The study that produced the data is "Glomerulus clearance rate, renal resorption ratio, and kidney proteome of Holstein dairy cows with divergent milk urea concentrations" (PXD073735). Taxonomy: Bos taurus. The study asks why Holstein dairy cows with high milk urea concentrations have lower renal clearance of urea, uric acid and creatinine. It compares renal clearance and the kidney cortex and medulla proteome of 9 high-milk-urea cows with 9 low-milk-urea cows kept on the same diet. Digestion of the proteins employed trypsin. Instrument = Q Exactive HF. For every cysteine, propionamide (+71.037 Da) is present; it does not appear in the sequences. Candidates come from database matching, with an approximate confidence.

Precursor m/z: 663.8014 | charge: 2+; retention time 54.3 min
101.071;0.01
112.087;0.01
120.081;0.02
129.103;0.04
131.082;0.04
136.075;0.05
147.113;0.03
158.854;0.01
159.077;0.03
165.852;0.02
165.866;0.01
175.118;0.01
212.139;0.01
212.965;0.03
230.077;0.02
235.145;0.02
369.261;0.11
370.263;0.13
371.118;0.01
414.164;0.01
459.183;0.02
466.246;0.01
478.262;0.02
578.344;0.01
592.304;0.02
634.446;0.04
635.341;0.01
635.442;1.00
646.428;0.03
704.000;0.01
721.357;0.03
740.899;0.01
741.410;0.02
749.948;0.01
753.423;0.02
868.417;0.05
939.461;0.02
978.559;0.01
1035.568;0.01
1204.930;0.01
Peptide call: SADNAFENPFSK
Confidence in the match: probable
Modifications: none; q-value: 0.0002; Protein: DAB adaptor protein 2 (DAB2, F1N371); Residues: 727-738; Protein's organism: Bos taurus; Measured neutral mass: 1325.588 Da
Peak annotations: {"imm(F)": 120.081, "y1-H2O": 129.103, "a2": 131.082, "y1": 147.113, "b2": 159.077, "b4-NH3": 371.118, "b5": 459.183, "y4": 478.262, "y5": 592.304, "y6": 721.357, "y7": 868.417, "y8": 939.461}